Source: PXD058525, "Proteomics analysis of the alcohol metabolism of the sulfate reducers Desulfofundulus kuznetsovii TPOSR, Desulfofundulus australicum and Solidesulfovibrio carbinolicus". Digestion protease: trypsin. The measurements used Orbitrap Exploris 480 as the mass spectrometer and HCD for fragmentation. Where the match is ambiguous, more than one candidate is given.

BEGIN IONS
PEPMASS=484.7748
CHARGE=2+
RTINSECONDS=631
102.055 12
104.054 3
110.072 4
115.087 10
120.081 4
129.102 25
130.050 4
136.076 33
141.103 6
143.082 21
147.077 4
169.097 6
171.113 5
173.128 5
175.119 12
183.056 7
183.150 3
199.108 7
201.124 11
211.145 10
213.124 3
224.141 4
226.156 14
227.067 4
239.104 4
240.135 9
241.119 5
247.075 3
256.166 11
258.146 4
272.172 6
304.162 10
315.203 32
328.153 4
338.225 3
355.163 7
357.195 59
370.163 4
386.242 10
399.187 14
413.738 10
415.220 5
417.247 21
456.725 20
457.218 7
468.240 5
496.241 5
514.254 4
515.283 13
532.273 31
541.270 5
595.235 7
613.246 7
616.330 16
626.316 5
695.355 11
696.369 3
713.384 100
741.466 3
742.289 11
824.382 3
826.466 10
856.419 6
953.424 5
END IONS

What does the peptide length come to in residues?
Number of residues: 10.

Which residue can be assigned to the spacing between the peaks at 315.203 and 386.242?
Taking the difference yields 71.039, in agreement with alanine (A), residue mass 71.037.

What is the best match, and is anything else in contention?
1) AALPTEAPKA: 99%

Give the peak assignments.
102.06 is E immonium; 115.09 is a2; 141.10 is int. AP-CO; 143.08 is b2; 169.10 is int. AP; 171.11 is int. PT-CO; 183.15 is int. LP-CO; 199.11 is int. PT; 201.12 is y2-NH3; 211.15 is int. LP; 226.16 is int. PK; 256.17 is b3; 258.15 is y5++; 315.20 is y3; 328.15 is int. PTE; 357.20 is y7++; 386.24 is y4; 399.19 is int. PTEA; 413.74 is y8++; 496.24 is int. PTEAP; 515.28 is y5; 616.33 is y6; 713.38 is y7; 826.47 is y8

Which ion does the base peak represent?
Ion y7 is the peak at m/z 713.384: the last 7 residues (PTEAPKA), charge 1+.